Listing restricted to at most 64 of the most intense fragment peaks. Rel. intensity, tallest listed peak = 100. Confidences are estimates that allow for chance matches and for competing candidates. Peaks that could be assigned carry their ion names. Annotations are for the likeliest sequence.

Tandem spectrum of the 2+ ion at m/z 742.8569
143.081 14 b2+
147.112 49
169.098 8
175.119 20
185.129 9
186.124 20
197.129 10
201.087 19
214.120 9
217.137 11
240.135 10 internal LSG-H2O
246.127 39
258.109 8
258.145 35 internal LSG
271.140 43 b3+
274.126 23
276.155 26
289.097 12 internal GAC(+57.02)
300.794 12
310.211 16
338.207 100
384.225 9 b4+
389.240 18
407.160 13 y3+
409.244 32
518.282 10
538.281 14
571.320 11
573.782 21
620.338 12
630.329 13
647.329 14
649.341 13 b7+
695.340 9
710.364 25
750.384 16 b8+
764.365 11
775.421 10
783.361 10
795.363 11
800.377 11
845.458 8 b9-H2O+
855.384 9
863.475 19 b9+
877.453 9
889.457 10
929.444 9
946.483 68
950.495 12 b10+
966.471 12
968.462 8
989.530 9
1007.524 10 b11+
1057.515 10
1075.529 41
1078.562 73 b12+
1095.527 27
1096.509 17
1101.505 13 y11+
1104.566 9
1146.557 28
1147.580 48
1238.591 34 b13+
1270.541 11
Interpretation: AAQIGAHTLSGAC(+57.02)LD (confidence 90%)
Modifications: carbamidomethylation on C13; Elemental formula: C61H101N19O22S; Theoretical neutral mass: 1483.7089 Da; Matched intensity: 26%; Bonds covered: 10 of 14; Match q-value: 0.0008; Source protein: Electron transfer flavoprotein-ubiquinone oxidoreductase, mitochondrial (Etfdh, Q6UPE1); Cleavage: one end was not made by the enzyme

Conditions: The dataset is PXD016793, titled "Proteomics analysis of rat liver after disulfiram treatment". The sample originates from Rattus norvegicus. Proteins were digested with trypsin. Acquired on Q Exactive with HCD.